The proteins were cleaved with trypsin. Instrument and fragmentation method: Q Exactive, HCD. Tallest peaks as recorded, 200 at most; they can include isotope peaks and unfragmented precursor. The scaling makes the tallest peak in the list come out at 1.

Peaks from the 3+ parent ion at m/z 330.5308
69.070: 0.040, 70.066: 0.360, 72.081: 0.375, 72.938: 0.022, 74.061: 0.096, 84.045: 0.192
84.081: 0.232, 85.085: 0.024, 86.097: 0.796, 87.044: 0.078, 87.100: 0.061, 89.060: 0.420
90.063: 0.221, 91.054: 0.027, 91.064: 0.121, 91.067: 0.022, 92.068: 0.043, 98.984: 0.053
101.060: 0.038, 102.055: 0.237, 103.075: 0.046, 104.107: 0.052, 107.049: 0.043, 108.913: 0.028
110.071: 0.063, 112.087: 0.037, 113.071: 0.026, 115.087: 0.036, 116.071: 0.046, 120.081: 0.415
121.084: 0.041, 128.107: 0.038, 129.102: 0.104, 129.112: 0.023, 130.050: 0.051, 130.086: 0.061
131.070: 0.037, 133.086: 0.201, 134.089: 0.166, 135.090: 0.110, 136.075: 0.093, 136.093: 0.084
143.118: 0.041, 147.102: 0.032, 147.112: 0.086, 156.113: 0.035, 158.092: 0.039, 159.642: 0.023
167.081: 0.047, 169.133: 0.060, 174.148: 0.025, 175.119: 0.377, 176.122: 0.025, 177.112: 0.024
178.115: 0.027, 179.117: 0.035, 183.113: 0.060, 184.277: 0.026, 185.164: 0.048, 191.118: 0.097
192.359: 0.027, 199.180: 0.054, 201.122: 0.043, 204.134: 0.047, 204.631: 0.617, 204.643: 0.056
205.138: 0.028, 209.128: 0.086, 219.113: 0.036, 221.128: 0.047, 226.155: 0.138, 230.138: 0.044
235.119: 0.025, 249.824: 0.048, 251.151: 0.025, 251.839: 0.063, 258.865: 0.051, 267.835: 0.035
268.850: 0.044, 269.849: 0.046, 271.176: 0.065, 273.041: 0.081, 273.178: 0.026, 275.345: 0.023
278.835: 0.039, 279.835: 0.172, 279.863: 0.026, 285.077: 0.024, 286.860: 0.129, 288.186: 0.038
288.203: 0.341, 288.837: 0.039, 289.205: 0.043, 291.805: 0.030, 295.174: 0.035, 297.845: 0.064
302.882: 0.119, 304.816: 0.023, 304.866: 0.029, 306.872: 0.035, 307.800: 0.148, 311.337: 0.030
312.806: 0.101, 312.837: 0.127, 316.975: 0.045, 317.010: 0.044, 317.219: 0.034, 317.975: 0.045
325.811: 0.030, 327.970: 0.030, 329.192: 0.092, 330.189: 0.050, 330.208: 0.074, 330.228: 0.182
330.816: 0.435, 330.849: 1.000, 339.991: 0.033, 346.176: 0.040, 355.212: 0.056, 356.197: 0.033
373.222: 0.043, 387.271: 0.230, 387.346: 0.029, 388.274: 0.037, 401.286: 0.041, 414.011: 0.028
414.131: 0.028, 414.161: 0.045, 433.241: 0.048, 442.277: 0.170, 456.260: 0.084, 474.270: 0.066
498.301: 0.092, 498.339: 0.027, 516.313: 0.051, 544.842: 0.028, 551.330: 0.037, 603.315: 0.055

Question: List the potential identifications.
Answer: KPFTEVIR
Match confidence: very strong, 99%

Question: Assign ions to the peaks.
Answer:
- immonium P, 70.07
- immonium V, 72.08
- immonium T, 74.06
- immonium E-H2O, 84.05
- immonium K-NH3, 84.08
- immonium K-NH3 M+1, 85.09
- immonium L/I, 86.10
- immonium L/I M+1, 87.10
- immonium E, 102.06
- immonium R-NH3, 112.09
- immonium F, 120.08
- immonium F M+1, 121.08
- immonium R, 129.11
- y1-NH3, 158.09
- y1, 175.12
- y1 M+1, 176.12
- b2-NH3, 209.13
- b2, 226.16
- y2-NH3, 271.18
- y2, 288.20
- y2 M+1, 289.21
- internal-PFT, 346.18
- b3-H2O, 355.21
- b3-NH3, 356.20
- b3, 373.22
- y3, 387.27
- y3 M+1, 388.27
- b4-H2O, 456.26
- b4, 474.27
- y4-H2O, 498.30
- y4, 516.31
- b5, 603.32

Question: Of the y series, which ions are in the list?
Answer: y1, y2, y3 and y4.

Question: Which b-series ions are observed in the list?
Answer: b2, b3, b4 and b5.